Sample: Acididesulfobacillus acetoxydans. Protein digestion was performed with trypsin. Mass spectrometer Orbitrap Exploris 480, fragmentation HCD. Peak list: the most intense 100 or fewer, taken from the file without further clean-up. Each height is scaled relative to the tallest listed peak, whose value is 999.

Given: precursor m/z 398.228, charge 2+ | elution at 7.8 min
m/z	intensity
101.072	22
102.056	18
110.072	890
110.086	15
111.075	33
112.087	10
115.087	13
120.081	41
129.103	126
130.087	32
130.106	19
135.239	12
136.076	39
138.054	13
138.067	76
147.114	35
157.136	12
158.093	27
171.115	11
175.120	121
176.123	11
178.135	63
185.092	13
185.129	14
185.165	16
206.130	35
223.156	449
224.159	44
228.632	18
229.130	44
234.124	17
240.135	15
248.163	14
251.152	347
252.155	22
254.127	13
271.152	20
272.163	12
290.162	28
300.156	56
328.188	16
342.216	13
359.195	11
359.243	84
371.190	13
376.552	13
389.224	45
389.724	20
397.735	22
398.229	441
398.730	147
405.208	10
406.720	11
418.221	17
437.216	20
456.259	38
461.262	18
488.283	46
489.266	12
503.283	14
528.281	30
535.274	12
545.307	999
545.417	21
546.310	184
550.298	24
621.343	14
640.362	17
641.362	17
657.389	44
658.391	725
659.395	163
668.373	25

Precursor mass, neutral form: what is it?
Neutral mass: 794.441 Da; formula: (m/z − 1.00728) × 2.

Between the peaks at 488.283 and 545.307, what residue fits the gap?
The separation is 57.024, consistent with glycine (G) at residue mass 57.021.

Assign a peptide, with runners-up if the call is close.
HLGEIAR, probability 0.99

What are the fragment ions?
102.056 imm. E, 110.072 imm. H, 111.075 imm. H iso1, 112.087 imm. R-NH3, 157.136 internal-IA-CO, 158.093 y1-NH3, 171.115 internal-LG, 175.120 y1, 176.123 y1 iso1, 185.129 internal-IA, 223.156 a2, 224.159 a2 iso1, 229.130 y2-NH3, 251.152 b2, 252.155 b2 iso1, 290.162 b3-H2O, 300.156 internal-LGE, 342.216 y3-NH3, 359.243 y3, 389.224 parent-H2O++, 389.724 parent-H2O++ iso1, 398.229 parent++, 398.730 parent++ iso1, 437.216 b4, 488.283 y4, 528.281 y5-NH3, 545.307 y5, 546.310 y5 iso1, 550.298 b5, 621.343 b6, 658.391 y6, 659.395 y6 iso1

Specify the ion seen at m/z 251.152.
m/z 251.152 represents b2, namely the first 2 residues (HL), charge 1+.

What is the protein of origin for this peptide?
HAD super (Sub IA) hydrolase, TIGR02254 (DEACI_1398, A0A8S0X4T5), residues 226 to 232.